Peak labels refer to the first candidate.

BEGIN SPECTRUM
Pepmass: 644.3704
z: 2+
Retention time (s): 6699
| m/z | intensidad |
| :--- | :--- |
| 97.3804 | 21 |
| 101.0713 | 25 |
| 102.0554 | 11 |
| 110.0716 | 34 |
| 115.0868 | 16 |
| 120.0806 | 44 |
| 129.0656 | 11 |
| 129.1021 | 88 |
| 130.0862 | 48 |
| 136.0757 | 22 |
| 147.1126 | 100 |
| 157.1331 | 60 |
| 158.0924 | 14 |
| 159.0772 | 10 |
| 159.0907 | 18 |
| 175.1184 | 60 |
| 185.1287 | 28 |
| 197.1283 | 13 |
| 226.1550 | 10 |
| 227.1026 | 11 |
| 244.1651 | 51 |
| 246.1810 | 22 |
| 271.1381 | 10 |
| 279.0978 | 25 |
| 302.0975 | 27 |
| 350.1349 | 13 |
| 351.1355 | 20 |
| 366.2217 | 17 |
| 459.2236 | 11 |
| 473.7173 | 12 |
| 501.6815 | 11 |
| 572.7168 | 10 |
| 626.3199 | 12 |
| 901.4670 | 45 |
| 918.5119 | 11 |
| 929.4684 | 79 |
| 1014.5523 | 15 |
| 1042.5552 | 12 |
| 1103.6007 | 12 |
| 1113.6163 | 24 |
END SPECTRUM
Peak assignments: y1 = 147.1126, y1-H2O = 129.1021, b9 = 929.4684, a2 = 157.1331, y1-NH3 = 130.0862, b2 = 185.1287, Q immonium = 101.0713, y2 = 246.1810, a10 = 1014.5523, y10 = 1103.6007, b10 = 1042.5552, internal-PPE[+21.9819]I = 459.2236
What it could be:
- ALGQLTPPEIVK plus a sodium ion in place of a proton (+21.982 Da), site not determined 0.40
Precursor neutral mass: 1286.726 Da

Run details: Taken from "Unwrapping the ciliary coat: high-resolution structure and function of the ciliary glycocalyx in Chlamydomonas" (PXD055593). This one is from Chlamydomonas reinhardtii. Experimental condition: strain: M32; genotype: wild type; material: isolated cilia. Peptides were generated by digestion with trypsin. Mass spectrometer: Q Exactive HF. Fragmentation method: HCD.